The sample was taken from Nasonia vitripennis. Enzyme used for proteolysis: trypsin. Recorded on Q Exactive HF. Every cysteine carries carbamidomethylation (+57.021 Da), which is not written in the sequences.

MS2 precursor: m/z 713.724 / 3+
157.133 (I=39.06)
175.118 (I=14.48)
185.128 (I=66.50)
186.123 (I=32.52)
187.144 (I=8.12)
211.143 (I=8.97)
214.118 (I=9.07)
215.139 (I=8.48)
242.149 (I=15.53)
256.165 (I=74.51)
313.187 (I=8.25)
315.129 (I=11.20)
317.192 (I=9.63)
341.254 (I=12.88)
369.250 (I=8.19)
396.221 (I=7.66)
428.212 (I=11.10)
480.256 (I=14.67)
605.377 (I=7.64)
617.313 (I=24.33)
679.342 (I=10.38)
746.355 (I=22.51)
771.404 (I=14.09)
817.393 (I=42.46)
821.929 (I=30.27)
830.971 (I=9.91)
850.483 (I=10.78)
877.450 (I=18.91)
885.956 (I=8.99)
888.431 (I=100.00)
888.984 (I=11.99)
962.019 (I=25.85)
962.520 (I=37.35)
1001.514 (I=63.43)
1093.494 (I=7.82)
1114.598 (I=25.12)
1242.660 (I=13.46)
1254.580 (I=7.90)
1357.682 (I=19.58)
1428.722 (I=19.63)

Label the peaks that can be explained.
- 175.118: y1 +R
- 317.192: y3 +AA
- 480.256: y4 +Y
- 617.313: y5 +H
- 746.355: y6 +E
- 817.393: y7 +A
- 888.431: y8 +A
- 1001.514: y9 +I
- 1114.598: y10 +L
- 1242.660: y11 +Q
- 1357.682: y12 +D
- 679.342: y12^2
- 1428.722: y13 +A
- 771.404: y14^2 +L
- 821.929: y15^2 +T
- 885.956: y16^2 +Q
- 185.128: b2 +IA
- 256.165: b3 +A
- 369.250: b4 +L
- 877.450: y16-NH3^2
- 157.133: a2
- 341.254: a4
- 187.144: internal-TL-CO
- 215.139: internal-TL
- 242.149: internal-LQ
- 313.187: internal-ALQ
- 315.129: internal-ADQ
- 428.212: internal-LADQ

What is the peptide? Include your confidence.
#1 IAALQTLADQLIAAEHYAAR [0.99]

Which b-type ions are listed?
b2, b3 and b4.

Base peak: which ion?
The signal at m/z 888.431 is annotated y8: the last 8 residues (AAEHYAAR), charge 1+.

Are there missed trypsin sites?
The peptide contains none.

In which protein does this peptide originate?
Spectrin alpha chain (A0A7M7IPM5), residues 1470 to 1489 (other genes whose proteins hold it: 1).